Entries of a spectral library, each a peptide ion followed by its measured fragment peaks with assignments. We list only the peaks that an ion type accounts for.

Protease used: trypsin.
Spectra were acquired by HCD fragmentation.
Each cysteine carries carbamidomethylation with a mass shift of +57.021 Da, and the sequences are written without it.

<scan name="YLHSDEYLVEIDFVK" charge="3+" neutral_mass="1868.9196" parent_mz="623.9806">
<data>
<pt productMz="197.1304" ab="31" label="y3(2+)"/>
<pt productMz="246.1833" ab="25" label="y2"/>
<pt productMz="358.1633" ab="24" label="internal EID"/>
<pt productMz="393.2462" ab="23" label="y3"/>
<pt productMz="508.2805" ab="44" label="y4"/>
<pt productMz="616.2710" ab="31" label="b5"/>
<pt productMz="621.3645" ab="42" label="y5"/>
<pt productMz="745.3181" ab="82" label="b6"/>
<pt productMz="750.4095" ab="100" label="y6"/>
<pt productMz="849.4816" ab="91" label="y7"/>
<pt productMz="908.3820" ab="83" label="b7"/>
<pt productMz="1021.4699" ab="31" label="b8"/>
</data>
</scan>
P(correct): 99%

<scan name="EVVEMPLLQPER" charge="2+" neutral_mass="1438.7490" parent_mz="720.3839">
<data>
<pt productMz="158.0926" ab="17" label="y1-NH3"/>
<pt productMz="175.1198" ab="9" label="y1"/>
<pt productMz="201.1236" ab="37" label="a2"/>
<pt productMz="211.1074" ab="7" label="b2-H2O"/>
<pt productMz="229.1187" ab="45" label="b2"/>
<pt productMz="310.1770" ab="12" label="b3-H2O"/>
<pt productMz="328.1871" ab="10" label="b3"/>
<pt productMz="360.1577" ab="6" label="internal VEM"/>
<pt productMz="401.2155" ab="16" label="y3"/>
<pt productMz="426.7507" ab="8" label="y7(2+)"/>
<pt productMz="439.2184" ab="6" label="b4-H2O"/>
<pt productMz="457.2295" ab="13" label="b4"/>
<pt productMz="529.2732" ab="8" label="y4"/>
<pt productMz="852.4949" ab="100" label="y7"/>
<pt productMz="983.5353" ab="22" label="y8"/>
<pt productMz="1112.5791" ab="29" label="y9"/>
<pt productMz="1211.6426" ab="14" label="y10"/>
</data>
</scan>
P(correct): 98%

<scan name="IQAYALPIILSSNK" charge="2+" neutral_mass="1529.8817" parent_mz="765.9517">
<data>
<pt productMz="225.1243" ab="21" label="b2-NH3"/>
<pt productMz="242.1503" ab="100" label="b2"/>
<pt productMz="261.1574" ab="19" label="y2"/>
<pt productMz="306.1458" ab="22" label="internal AYA"/>
<pt productMz="313.1879" ab="50" label="b3"/>
<pt productMz="324.2288" ab="18" label="internal LPI"/>
<pt productMz="434.2038" ab="14" label="internal QAYA"/>
<pt productMz="435.2218" ab="27" label="y4"/>
<pt productMz="548.3064" ab="27" label="y5"/>
<pt productMz="661.3936" ab="23" label="y6"/>
<pt productMz="871.5278" ab="100" label="y8"/>
<pt productMz="984.6196" ab="24" label="y9"/>
<pt productMz="1055.6470" ab="30" label="y10"/>
<pt productMz="1218.7170" ab="25" label="y11"/>
<pt productMz="1289.7435" ab="50" label="y12"/>
<pt productMz="1290.7524" ab="52" label="y12 13C"/>
</data>
</scan>
P(correct): 99%

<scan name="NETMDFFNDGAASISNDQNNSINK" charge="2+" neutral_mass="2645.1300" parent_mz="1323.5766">
<data>
<pt productMz="216.0982" ab="8" label="a2"/>
<pt productMz="226.0840" ab="13" label="b2-H2O"/>
<pt productMz="244.0939" ab="57" label="b2"/>
<pt productMz="244.1284" ab="7" label="y2-NH3"/>
<pt productMz="261.1561" ab="38" label="y2"/>
<pt productMz="327.1309" ab="31" label="b3-H2O"/>
<pt productMz="345.1417" ab="28" label="b3"/>
<pt productMz="374.2403" ab="11" label="y3"/>
<pt productMz="458.1734" ab="9" label="b4-H2O"/>
<pt productMz="461.2747" ab="22" label="y4"/>
<pt productMz="524.2130" ab="8" label="internal DFFN"/>
<pt productMz="573.2007" ab="16" label="b5-H2O"/>
<pt productMz="574.1924" ab="12" label="b5-NH3"/>
<pt productMz="575.3142" ab="21" label="y5"/>
<pt productMz="591.2120" ab="22" label="b5"/>
<pt productMz="689.3635" ab="18" label="y6"/>
<pt productMz="720.2707" ab="12" label="b6-H2O"/>
<pt productMz="738.2793" ab="18" label="b6"/>
<pt productMz="800.3929" ab="10" label="y7-NH3"/>
<pt productMz="817.4285" ab="26" label="y7"/>
<pt productMz="867.3328" ab="7" label="b7-H2O"/>
<pt productMz="868.3204" ab="7" label="b7-NH3"/>
<pt productMz="885.3483" ab="11" label="b7"/>
<pt productMz="932.4507" ab="19" label="y8"/>
<pt productMz="1046.4888" ab="22" label="y9"/>
<pt productMz="1114.4100" ab="7" label="b9"/>
<pt productMz="1116.4921" ab="14" label="y10-NH3"/>
<pt productMz="1133.5231" ab="100" label="y10"/>
<pt productMz="1229.5872" ab="7" label="y11-NH3"/>
<pt productMz="1246.6150" ab="26" label="y11"/>
<pt productMz="1316.6014" ab="13" label="y12-NH3"/>
<pt productMz="1333.6388" ab="64" label="y12"/>
<pt productMz="1387.6490" ab="12" label="y13-NH3"/>
<pt productMz="1404.6738" ab="54" label="y13"/>
<pt productMz="1475.6949" ab="14" label="y14"/>
<pt productMz="1515.7089" ab="10" label="y15-NH3"/>
<pt productMz="1532.7317" ab="38" label="y15"/>
<pt productMz="1630.7438" ab="8" label="y16-NH3"/>
<pt productMz="1647.7717" ab="27" label="y16"/>
<pt productMz="1744.7908" ab="13" label="y17-NH3"/>
<pt productMz="1761.8134" ab="43" label="y17"/>
<pt productMz="1891.8596" ab="10" label="y18-NH3"/>
<pt productMz="1908.8839" ab="27" label="y18"/>
<pt productMz="2055.9233" ab="10" label="y19"/>
<pt productMz="2170.9937" ab="7" label="y20"/>
</data>
</scan>
P(correct): 98%

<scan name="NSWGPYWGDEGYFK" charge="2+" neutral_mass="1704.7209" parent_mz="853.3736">
<data>
<pt productMz="155.0827" ab="8" label="internal GP"/>
<pt productMz="159.0919" ab="100" label="W immonium"/>
<pt productMz="174.0875" ab="9" label="a2"/>
<pt productMz="187.0726" ab="11" label="internal EG"/>
<pt productMz="202.0829" ab="20" label="b2"/>
<pt productMz="233.1297" ab="13" label="internal PY-CO"/>
<pt productMz="261.1256" ab="8" label="internal PY"/>
<pt productMz="294.1823" ab="14" label="y2"/>
<pt productMz="370.1546" ab="12" label="b3-H2O"/>
<pt productMz="388.1622" ab="14" label="b3"/>
<pt productMz="427.1757" ab="10" label="b4-H2O"/>
<pt productMz="514.2645" ab="13" label="y4"/>
<pt productMz="631.2883" ab="8" label="y10(2+)"/>
<pt productMz="643.3121" ab="23" label="y5"/>
<pt productMz="815.3597" ab="46" label="y7"/>
<pt productMz="1001.4368" ab="38" label="y8"/>
<pt productMz="1164.5017" ab="11" label="y9"/>
<pt productMz="1261.5510" ab="38" label="y10"/>
<pt productMz="1318.5842" ab="50" label="y11"/>
<pt productMz="1504.6632" ab="7" label="y12"/>
</data>
</scan>
P(correct): 99%